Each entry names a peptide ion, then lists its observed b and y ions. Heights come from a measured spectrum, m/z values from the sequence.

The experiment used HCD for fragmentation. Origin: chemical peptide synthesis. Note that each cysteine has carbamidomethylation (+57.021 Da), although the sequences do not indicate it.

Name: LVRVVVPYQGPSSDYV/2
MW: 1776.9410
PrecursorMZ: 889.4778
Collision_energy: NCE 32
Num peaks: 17
281.150 12 y2
369.261 9 b3
468.329 5 b4
556.335 2 b10^2+
567.398 28 b5
666.466 100 b6
667.293 11 y6
724.315 14 y7
763.519 2 b7
852.373 3 y8
926.582 12 b8
1054.641 28 b9
1111.662 15 b10
1211.558 2 y11
1295.747 2 b12
1382.779 1 b13
1497.806 9 b14

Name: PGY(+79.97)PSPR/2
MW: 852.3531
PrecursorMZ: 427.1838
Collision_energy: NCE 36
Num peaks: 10
155.081 47 b2
175.119 18 y1
228.632 5 y4^2+
272.172 34 y2
359.204 9 y3
398.111 26 b3
456.257 74 y4
582.196 4 b5
699.286 18 y5
756.308 100 y6

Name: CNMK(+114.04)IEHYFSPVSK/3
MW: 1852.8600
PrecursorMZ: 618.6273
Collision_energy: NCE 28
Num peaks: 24
147.113 19 y1
234.145 46 y2
275.081 45 b2
406.121 9 b3
430.266 19 y4
482.748 33 y8^2+
514.226 15 b7^2+
517.298 20 y5
547.269 21 y9^2+
595.758 14 b8^2+
603.811 37 y10^2+
648.259 6 b4
664.366 43 y6
712.808 17 b10^2+
724.880 65 y11^2+
761.343 10 b5
790.401 100 y12^2+
810.869 7 b12^2+
827.430 51 y7
847.422 35 y13^2+
854.385 8 b13^2+
890.386 6 b6
964.489 12 y8
1093.531 7 y9

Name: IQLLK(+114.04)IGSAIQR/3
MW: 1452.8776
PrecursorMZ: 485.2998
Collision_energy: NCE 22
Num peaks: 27
175.119 4 y1
242.150 57 b2
244.153 2 y4^2+
287.669 5 y5^2+
303.178 7 y2
316.180 4 y6^2+
355.234 23 b3
355.732 7 b5^2+
372.722 6 y7^2+
412.274 5 b6^2+
416.262 17 y3
440.784 3 b7^2+
468.318 15 b4
484.300 5 b8^2+
487.299 17 y4
493.791 22 y8^2+
519.819 3 b9^2+
550.333 24 y9^2+
574.331 28 y5
606.875 100 y10^2+
631.352 78 y6
670.904 20 y11^2+
710.456 14 b5
744.436 21 y7
823.540 5 b6
880.561 2 b7
986.574 2 y8